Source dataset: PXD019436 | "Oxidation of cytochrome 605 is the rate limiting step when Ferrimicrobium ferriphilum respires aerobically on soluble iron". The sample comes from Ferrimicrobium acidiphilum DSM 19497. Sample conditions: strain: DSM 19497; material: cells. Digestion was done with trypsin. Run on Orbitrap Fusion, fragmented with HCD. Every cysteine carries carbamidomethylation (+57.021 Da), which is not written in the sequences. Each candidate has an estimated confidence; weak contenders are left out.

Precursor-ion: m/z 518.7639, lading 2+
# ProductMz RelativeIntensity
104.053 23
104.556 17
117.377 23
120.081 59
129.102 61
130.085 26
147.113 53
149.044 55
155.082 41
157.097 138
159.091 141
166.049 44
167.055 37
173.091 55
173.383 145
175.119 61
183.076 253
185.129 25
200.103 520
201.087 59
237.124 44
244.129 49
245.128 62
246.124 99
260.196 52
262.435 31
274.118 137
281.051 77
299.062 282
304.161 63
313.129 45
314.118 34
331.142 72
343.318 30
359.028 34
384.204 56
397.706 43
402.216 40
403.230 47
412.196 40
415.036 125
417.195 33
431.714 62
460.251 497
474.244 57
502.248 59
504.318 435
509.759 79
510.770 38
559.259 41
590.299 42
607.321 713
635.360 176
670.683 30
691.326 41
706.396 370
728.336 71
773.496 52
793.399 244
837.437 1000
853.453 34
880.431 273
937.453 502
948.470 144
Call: VGSWFGVER (prob. 0.99)
Modifications: none | Molecular formula: C48H69N13O13 | Mass error: -0.5 ppm | Cleavages seen: 8 of 8 | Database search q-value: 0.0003 | Taxon: Ferrimicrobium acidiphilum | Neutral mass: 1035.513 Da
Matched peaks:
immonium F: 120.081
a2: 129.102
b2: 157.097
immonium W: 159.091
y1: 175.119
b3: 244.129
y2: 304.161
y3: 403.230
b4-H2O: 412.196
y7-H2O++: 431.714
y4: 460.251
precursor-H2O++: 509.759
y5-NH3: 590.299
y5: 607.321
y6: 793.399
y7: 880.431
y8: 937.453
Probable co-eluting peptide: AQMAMPFLK, 2+, precursor 518.77. Ions: y1 147.113, b2 200.103, y2 260.196, b3 331.142, y4 504.318, y5 635.360, y6 706.396, y7 837.437